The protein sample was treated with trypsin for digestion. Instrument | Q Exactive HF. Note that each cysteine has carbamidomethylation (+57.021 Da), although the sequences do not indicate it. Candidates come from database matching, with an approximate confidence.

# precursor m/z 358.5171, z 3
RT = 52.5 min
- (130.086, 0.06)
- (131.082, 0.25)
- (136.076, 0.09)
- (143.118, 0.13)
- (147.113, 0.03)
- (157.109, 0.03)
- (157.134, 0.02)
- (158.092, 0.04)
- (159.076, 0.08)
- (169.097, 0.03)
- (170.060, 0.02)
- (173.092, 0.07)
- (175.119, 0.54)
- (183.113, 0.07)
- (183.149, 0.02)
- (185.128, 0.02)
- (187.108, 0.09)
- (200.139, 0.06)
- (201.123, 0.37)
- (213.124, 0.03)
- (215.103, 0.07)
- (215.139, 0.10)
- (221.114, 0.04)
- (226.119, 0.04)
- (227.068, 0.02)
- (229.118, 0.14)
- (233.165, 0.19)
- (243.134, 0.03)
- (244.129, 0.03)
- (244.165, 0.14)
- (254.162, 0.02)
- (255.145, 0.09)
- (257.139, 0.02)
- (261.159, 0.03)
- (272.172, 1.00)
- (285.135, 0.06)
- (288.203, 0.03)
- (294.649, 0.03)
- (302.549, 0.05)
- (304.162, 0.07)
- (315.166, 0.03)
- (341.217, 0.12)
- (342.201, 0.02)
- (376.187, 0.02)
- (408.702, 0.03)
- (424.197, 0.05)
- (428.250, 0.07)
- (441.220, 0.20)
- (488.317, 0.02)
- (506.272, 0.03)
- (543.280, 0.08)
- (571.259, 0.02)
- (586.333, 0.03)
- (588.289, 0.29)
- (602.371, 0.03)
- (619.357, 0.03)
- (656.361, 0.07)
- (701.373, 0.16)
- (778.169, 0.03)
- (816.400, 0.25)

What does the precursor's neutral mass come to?
Subtract 1.00728 from the m/z and multiply the result by 3: 1072.529 Da.

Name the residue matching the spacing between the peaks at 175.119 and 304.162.
Taking the difference yields 129.043, in agreement with glutamate (E), residue mass 129.043.

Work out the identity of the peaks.
175.119 y1, 304.162 y2, 441.220 y3, 221.114 y3 2+, 588.289 y4, 294.649 y4 2+, 701.373 y5, 816.400 y6, 408.702 y6 2+, 159.076 b2, 157.109 y1-H2O, 158.092 y1-NH3, 424.197 y3-NH3, 571.259 y4-NH3, 131.082 a2, 376.187 int DLF

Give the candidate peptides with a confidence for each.
  SAVDLFHER (firm, 99%)

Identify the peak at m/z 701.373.
m/z 701.373 is y5: the last 5 residues (LFHER), charge 1+.